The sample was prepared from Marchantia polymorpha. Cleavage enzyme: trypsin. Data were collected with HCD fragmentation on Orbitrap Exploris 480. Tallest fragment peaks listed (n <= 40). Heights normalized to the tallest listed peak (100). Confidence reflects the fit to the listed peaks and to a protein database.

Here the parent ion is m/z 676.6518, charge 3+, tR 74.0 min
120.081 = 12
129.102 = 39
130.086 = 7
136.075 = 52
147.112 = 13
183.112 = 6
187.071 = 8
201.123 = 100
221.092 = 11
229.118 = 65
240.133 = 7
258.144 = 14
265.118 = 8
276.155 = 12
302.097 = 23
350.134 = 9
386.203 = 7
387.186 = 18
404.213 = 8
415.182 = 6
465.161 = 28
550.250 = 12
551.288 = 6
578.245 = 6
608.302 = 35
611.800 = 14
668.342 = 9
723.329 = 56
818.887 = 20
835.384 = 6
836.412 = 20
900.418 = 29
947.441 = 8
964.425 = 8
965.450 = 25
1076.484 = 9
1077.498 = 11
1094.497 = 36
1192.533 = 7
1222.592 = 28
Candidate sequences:
- VEYGEDIKEELN(deam)GFQEK | 0.99
Modifications: deamidation on N12
Chemical formula: C89H134N20O34
Bond coverage: 13 of 16
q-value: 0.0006
Protein match: Uncharacterized protein (AXG93_163s1270, A0A176VCA7)
Position in protein: 654-670
Precursor neutral mass: 2026.934 Da
Explained peaks:
mz,ion
120.081,imm. F
129.102,y1-18
130.086,y1-17
136.075,imm. Y
147.112,y1
187.071,internal GE
201.123,a2
221.092,internal YG
229.118,b2
258.144,y2-18
276.155,y2
302.097,internal GED
350.134,internal EYG
386.203,y3-18
387.186,y3-17
404.213,y3
415.182,internal GEDI
465.161,internal YGED
550.250,a5
578.245,b5
608.302,y5
611.800,y10^2
668.342,y11^2
723.329,y6
818.887,y14^2
836.412,y7
900.418,y15^2
947.441,y8-18
965.450,y8
1076.484,y9-18
1094.497,y9
1192.533,b10
1222.592,y10